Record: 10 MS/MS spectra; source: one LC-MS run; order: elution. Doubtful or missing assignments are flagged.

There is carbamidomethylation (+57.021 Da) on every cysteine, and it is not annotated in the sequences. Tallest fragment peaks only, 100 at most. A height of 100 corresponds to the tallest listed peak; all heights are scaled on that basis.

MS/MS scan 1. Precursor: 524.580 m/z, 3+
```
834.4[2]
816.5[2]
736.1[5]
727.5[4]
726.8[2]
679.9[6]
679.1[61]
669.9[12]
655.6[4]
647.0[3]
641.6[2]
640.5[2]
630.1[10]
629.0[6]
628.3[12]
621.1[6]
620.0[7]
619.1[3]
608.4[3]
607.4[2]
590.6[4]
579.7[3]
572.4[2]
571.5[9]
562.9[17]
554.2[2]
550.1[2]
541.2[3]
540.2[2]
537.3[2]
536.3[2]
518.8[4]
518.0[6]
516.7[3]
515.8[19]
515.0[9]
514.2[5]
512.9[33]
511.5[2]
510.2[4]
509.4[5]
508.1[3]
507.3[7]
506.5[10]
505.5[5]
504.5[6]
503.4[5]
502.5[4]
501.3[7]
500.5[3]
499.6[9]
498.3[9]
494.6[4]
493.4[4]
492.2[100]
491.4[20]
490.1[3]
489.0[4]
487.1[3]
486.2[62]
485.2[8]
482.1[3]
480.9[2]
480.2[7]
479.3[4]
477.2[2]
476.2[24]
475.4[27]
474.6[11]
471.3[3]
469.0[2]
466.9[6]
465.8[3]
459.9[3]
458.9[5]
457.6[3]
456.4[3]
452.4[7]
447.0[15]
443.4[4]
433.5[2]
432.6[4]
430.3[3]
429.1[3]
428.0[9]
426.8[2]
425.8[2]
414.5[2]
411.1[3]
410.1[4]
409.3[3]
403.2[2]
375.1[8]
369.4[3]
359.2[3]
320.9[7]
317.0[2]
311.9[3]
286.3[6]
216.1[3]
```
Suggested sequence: TNTMNGSKS(ph)PVISR 95%; or TNTMNGS(ph)KSPVISR 5%
Annotation, assuming the first: 216.1: b2, 375.1: y3, 474.6: y4, 492.2: prec-H3PO4+++, 562.9: y10++, 571.5: y5, 572.4: y5 isotope, 628.3: y11++, 630.1: y12-H3PO4++, 640.5: y6-H3PO4, 669.9: y12-H2O++, 679.1: y12++, 834.4: b8

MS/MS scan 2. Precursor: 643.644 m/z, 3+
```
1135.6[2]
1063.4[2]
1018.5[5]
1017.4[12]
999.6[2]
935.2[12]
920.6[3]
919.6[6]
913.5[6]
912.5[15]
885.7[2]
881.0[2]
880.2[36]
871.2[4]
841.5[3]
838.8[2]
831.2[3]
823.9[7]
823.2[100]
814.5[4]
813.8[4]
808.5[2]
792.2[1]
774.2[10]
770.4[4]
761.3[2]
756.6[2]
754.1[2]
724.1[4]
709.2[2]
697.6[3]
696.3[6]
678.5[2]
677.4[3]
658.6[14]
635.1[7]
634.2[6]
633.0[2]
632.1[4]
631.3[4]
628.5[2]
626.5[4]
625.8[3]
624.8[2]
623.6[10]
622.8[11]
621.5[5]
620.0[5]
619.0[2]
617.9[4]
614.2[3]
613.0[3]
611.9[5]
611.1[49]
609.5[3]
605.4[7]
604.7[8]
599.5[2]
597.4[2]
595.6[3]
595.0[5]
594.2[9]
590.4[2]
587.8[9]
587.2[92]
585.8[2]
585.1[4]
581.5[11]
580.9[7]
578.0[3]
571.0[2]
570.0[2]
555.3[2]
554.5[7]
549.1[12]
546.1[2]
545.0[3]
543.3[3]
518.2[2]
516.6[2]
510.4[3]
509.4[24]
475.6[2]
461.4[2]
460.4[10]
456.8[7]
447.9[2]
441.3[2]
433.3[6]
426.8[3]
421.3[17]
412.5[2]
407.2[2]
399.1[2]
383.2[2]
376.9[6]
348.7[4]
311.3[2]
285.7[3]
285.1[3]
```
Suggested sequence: no confident match

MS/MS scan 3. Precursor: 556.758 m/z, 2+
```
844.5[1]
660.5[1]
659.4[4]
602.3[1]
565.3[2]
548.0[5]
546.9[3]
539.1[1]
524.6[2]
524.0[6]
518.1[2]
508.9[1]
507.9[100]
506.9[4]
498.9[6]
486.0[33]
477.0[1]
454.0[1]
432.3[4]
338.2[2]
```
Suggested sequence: TS(ph)GGAGGLGSLR 65%; or T(ph)SGGAGGLGSLR 25%
Annotation, assuming the first: 432.3: y4, 507.9: prec-H3PO4++, 548.0: prec-H2O++, 659.4: y7, 660.5: y7 isotope

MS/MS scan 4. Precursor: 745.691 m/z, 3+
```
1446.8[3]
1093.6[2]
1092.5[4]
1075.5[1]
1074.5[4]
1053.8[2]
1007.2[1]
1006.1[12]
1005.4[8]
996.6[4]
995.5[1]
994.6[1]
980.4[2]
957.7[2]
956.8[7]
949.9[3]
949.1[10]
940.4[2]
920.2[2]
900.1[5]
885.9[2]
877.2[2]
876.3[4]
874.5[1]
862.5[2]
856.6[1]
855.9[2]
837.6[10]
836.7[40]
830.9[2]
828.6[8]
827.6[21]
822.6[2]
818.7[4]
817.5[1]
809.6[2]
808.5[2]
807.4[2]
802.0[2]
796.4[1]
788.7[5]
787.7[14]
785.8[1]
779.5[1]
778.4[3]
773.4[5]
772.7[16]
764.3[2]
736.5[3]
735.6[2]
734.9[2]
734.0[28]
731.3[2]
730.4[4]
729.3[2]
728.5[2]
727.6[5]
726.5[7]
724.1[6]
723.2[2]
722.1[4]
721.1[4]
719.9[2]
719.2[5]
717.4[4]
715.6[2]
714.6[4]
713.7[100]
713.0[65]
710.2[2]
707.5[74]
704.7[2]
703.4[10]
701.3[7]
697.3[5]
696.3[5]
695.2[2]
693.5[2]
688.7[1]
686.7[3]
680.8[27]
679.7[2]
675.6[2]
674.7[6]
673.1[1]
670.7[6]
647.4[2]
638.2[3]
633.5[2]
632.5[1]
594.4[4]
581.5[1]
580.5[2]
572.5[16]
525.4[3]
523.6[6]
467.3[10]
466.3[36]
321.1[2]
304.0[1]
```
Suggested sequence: KPLSVS(ph)PSTDGLRSPS(ph)PPPR 95%
Annotation: 466.3: y4, 467.3: y4 isotope, 525.4: b5, 572.5: y10++, 594.4: b6-H3PO4, 703.4: y19+++, 713.0: prec-H3PO4+++, 719.2: y7-H3PO4, 730.4: y6, 731.3: y6 isotope, 772.7: y14++, 778.4: b8-H3PO4, 779.5: b8-H3PO4 isotope, 836.7: b16-H3PO4++, 855.9: y15++, 876.3: b8, 877.2: b8 isotope, 900.1: y17-H3PO4++, 949.1: y17++, 1005.4: y18++ or y19-H3PO4++, 1074.5: b10-H2O, 1075.5: b10-H2O isotope, 1092.5: b10, 1093.6: b10 isotope, 1446.8: y13

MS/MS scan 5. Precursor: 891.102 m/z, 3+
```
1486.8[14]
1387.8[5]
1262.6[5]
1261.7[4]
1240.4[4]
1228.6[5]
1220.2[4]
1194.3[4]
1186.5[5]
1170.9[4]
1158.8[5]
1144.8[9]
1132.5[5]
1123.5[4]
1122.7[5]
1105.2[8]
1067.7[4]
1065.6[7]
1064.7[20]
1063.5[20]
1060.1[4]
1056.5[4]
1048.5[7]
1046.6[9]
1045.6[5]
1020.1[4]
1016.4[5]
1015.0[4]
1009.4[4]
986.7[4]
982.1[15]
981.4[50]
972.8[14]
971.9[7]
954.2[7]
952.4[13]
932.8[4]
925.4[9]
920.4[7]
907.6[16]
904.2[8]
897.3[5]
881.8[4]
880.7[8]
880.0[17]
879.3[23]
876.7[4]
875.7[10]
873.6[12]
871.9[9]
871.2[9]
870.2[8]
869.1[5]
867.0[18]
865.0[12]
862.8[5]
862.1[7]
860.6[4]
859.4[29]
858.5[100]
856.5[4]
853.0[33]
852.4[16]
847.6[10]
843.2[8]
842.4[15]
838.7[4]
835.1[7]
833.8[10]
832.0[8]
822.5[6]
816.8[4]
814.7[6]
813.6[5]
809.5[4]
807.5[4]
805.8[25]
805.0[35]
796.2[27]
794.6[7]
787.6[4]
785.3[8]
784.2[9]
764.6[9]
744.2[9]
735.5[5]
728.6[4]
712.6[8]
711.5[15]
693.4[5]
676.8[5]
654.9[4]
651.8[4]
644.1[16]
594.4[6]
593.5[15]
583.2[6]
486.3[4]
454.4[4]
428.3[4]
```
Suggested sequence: LGEQGPEPGPTPPQTPT(ph)PPSTPPLAK 65%; or LGEQGPEPGPTPPQT(ph)PTPPSTPPLAK 20%; or another sequence or form 15%
Annotation, assuming the first: 593.5: y11++, 644.1: y12++, 711.5: b7, 712.6: b7 isotope, 744.2: b15++, 796.2: y15-H2O++, 805.0: y15++, 833.8: b17-H3PO4++, 858.5: prec-H3PO4+++, 904.2: y17++, 907.6: y9, 981.4: y19++, 1046.6: b11-NH3, 1063.5: b11, 1486.8: b15

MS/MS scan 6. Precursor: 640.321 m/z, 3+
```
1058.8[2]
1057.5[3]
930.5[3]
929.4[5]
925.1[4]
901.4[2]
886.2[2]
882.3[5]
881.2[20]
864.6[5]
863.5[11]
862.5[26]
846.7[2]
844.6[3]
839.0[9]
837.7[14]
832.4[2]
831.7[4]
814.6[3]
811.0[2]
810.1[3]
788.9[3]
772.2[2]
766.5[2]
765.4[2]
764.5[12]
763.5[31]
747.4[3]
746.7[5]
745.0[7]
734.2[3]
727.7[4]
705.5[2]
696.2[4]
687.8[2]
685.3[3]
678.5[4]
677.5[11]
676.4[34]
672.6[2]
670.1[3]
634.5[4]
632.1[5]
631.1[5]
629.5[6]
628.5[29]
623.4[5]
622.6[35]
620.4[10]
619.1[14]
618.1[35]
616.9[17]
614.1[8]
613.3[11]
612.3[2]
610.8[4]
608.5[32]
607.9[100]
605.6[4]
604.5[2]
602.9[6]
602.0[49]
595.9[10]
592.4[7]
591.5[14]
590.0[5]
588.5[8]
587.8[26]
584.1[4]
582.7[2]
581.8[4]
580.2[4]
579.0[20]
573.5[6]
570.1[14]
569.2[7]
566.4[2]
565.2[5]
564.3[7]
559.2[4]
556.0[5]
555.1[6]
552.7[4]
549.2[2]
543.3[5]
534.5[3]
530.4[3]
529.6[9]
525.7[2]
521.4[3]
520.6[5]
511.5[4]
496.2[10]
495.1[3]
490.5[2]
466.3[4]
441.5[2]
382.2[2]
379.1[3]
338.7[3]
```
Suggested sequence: ASSGKS(ph)SPFKVSPLSFGR 45%; or ASSGKSS(ph)PFKVSPLSFGR 30%; or ASS(ph)GKSSPFKVSPLSFGR 15%; or AS(ph)SGKSSPFKVSPLSFGR 5%
Annotation, assuming the first: 466.3: y4, 496.2: y9++, 529.6: b10++, 573.5: b12-H3PO4++, 579.0: b11++, 587.8: y16+++, 607.9: prec-H3PO4+++, 613.3: b12-H2O++, 616.9: y17+++, 618.1: y11++, 622.6: b12++, 676.4: y6, 677.5: y6 isotope, 685.3: b7, 763.5: y7, 764.5: y7 isotope, 837.7: y15++, 862.5: y8, 863.5: y8 isotope, 881.2: y16++, 929.4: b9, 930.5: b9 isotope, 1057.5: b10

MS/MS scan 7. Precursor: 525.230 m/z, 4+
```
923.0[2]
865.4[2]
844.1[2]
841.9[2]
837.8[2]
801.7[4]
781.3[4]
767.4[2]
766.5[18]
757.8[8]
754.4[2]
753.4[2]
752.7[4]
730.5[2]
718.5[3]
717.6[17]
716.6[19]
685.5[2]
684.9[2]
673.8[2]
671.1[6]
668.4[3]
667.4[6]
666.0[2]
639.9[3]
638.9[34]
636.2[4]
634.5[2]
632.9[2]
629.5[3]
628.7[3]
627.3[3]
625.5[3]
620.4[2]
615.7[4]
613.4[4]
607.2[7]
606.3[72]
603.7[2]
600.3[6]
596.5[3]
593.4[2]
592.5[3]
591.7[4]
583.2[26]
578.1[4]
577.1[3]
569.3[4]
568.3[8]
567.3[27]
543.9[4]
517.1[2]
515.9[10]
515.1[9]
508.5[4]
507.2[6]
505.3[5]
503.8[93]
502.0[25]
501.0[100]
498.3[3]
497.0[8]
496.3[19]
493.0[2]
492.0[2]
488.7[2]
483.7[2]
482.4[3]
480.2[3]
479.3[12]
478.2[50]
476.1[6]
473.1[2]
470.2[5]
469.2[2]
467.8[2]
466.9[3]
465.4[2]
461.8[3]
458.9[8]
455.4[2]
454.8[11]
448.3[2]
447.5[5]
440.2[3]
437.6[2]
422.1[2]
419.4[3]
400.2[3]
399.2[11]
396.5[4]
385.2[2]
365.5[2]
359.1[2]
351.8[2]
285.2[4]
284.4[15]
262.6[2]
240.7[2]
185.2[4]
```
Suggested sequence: S(ph)PSWEPFRDWYPAHSR 65%; or SPS(ph)WEPFRDWYPAHSR 35%
Annotation, assuming the first: 284.4: y5++, 399.2: y3, 400.2: y3 isotope, 440.2: b4-H3PO4, 458.9: y7++, 470.2: y4, 478.2: y11+++, 501.0: prec-H3PO4++++, 567.3: y5, 568.3: y5 isotope, 667.4: b5, 668.4: b5 isotope, 716.6: y11++, 757.8: b11-NH3++ or b11-H2O++, 766.5: b11++

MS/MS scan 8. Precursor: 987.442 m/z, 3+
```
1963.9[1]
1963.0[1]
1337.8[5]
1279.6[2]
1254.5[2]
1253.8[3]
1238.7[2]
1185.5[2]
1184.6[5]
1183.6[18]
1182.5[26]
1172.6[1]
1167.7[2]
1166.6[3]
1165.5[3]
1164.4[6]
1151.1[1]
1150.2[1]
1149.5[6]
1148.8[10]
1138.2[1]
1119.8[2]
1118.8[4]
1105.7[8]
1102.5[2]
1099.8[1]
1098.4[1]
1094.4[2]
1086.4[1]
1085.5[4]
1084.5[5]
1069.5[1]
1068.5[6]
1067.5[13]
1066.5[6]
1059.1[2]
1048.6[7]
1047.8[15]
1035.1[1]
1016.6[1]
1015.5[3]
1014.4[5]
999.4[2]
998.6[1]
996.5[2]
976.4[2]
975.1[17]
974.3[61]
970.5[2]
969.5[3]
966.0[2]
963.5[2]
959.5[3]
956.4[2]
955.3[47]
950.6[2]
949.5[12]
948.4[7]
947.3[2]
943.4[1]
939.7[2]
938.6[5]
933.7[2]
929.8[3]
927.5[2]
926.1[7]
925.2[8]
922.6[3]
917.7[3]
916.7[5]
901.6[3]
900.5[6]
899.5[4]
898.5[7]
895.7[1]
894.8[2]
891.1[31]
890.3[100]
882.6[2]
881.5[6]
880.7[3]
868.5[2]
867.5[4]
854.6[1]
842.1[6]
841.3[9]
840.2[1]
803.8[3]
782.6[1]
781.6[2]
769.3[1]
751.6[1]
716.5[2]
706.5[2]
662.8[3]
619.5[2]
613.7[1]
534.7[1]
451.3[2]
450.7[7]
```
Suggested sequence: SVTS(ph)PISDFPAPPPYSAVS(ph)PPPEAFSR 75%; or S(ph)VTSPISDFPAPPPYSAVS(ph)PPPEAFSR 10%; or SVT(ph)SPISDFPAPPPYSAVS(ph)PPPEAFSR 10%
Annotation, assuming the first: 450.7: y8++, 662.8: y12++, 841.3: y15++ or y16-H3PO4++, 867.5: b8, 868.5: b8 isotope, 890.3: y16++, 900.5: y8, 901.6: y8 isotope, 925.2: y18-H3PO4++ or y17++, 938.6: b18-H2O++, 969.5: y9-H3PO4, 970.5: y9-H3PO4 isotope, 974.3: y18++, 996.5: b9-H2O, 1014.4: b9, 1015.5: b9 isotope, 1047.8: y19++, 1067.5: y9, 1084.5: b11-H3PO4, 1085.5: b11-H3PO4 isotope, 1148.8: y21++, 1149.5: y10-NH3, 1164.4: b11-H2O, 1165.5: b11-H2O isotope, 1182.5: b11, 1183.6: b11 isotope, 1253.8: y23++, 1963.0: b19-H3PO4, 1963.9: b19-H3PO4 isotope

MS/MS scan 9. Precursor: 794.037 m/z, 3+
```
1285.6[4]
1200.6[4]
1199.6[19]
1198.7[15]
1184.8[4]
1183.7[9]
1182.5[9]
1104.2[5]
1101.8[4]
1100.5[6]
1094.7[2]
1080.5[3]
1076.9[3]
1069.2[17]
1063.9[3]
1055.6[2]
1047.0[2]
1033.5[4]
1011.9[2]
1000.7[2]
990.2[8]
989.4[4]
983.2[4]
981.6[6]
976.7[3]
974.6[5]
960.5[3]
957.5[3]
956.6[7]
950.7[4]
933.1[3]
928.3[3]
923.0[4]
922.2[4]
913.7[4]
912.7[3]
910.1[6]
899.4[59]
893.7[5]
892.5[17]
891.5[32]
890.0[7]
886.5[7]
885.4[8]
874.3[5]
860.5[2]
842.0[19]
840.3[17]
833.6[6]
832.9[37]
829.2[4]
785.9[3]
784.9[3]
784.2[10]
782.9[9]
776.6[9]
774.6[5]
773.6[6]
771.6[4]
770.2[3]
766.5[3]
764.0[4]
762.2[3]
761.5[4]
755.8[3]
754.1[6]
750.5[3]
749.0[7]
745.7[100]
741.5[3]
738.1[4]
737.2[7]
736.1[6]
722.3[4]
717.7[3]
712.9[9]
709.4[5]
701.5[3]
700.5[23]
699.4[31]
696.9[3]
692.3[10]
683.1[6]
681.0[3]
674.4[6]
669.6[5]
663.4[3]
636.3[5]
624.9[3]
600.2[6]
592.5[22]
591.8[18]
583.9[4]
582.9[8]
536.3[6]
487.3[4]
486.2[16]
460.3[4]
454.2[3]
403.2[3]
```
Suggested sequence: SLAMT(ph)PPLPPLPEASVYDMDR 85%; or S(ph)LAMTPPLPPLPEASVYDMDR 10%
Annotation, assuming the first: 486.2: b5-H3PO4, 487.3: b5-H3PO4 isotope, 536.3: y4, 591.8: y10++, 696.9: y12++, 699.4: y5, 712.9: b13++, 745.7: y13++, 782.9: b15-H2O++, 832.9: b16-H2O++, 885.4: y7, 891.5: b8, 892.5: b8 isotope, 899.4: y16++, 1182.5: y10, 1198.7: b11

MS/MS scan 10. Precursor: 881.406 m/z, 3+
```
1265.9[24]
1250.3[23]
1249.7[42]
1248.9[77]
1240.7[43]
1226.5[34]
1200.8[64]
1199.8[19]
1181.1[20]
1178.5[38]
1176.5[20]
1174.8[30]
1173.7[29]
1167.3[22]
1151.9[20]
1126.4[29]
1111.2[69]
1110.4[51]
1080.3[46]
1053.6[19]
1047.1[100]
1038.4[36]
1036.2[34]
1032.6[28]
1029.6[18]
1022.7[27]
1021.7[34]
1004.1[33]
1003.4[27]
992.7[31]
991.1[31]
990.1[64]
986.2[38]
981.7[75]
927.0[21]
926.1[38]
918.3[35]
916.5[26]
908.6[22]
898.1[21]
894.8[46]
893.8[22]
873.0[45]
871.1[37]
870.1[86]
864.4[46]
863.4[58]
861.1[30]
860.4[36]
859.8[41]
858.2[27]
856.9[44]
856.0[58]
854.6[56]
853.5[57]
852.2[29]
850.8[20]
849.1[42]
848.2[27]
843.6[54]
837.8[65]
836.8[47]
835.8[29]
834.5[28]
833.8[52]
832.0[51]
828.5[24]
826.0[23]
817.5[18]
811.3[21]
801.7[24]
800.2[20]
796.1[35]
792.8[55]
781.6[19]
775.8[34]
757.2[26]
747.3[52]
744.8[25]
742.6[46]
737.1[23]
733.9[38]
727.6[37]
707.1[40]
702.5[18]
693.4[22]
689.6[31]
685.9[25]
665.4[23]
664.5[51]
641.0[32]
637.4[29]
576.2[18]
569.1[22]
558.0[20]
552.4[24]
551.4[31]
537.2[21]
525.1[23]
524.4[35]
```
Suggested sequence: RIEGGSSNVFS(ph)MFEQTQIQEFK 45%; or RIEGGSS(ph)NVFSMFEQTQIQEFK 25%; or RIEGGS(ph)SNVFSMFEQTQIQEFK 25%
Annotation, assuming the first: 551.4: y4, 664.5: y5, 665.4: y5 isotope, 747.3: b13++, 849.1: prec-H3PO4+++, 926.1: b16++, 990.1: b17++, 1021.7: y8, 1022.7: y8 isotope, 1029.6: b10-H2O, 1199.8: b21-H3PO4++, 1248.9: b21++

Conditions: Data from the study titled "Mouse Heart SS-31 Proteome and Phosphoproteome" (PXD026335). This sample is of Mus musculus origin. The sample: material: heart; extract: phosphopeptide enrichment (Fe-IMAC); method: LTQ Orbitrap Velos, CID ion trap MS/MS. The peptides result from digestion with trypsin. Fragmentation = CID. MS2 resolution: low (0.5 m/z tolerance).